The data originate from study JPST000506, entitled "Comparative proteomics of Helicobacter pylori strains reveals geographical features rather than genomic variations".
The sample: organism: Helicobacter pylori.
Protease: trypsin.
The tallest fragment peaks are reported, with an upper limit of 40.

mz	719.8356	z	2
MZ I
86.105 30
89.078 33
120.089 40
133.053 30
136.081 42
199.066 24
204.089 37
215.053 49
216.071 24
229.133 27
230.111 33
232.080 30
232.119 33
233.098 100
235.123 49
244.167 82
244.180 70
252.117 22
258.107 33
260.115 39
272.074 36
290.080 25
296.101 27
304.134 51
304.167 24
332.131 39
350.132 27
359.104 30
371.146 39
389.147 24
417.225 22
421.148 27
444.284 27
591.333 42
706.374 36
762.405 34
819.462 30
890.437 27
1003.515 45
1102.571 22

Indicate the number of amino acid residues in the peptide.
Length: 12 residues.

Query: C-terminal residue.
K (lysine).

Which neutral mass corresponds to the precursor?
Subtract 1.00728 from the m/z and multiply the result by 2: 1437.657 Da.

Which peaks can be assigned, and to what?
  244.167 y2
  444.284 y4
  591.333 y5
  706.374 y6
  819.462 y7
  232.080 b2

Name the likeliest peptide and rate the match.
  AC(cam)EC(cam)VIDFSLPK	99%